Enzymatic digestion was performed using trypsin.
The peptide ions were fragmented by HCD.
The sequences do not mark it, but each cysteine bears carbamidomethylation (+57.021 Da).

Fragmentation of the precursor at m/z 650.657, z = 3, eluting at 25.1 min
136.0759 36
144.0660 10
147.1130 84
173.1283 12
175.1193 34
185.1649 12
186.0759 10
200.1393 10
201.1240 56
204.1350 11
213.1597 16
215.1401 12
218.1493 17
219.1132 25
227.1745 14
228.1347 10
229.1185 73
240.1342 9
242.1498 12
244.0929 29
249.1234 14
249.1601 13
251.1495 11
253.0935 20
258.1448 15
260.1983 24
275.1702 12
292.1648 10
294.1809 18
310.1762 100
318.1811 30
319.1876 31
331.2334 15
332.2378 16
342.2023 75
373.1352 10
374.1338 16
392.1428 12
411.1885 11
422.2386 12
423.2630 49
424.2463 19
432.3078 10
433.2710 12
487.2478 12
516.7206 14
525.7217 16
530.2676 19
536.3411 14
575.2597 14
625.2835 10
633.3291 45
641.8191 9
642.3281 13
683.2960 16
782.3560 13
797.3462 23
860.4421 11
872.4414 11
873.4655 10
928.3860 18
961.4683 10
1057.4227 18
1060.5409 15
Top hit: HDLMQSHSNVIENGAAVK, 85%
Calculated monoisotopic mass: 1948.9425 Da | Intensity explained: 12% | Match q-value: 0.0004
Annotation:
y1: 147.1130
b2: 253.0935
b9^2: 525.7217
b10^2: 575.2597
b9-H2O^2: 516.7206
b5: 625.2835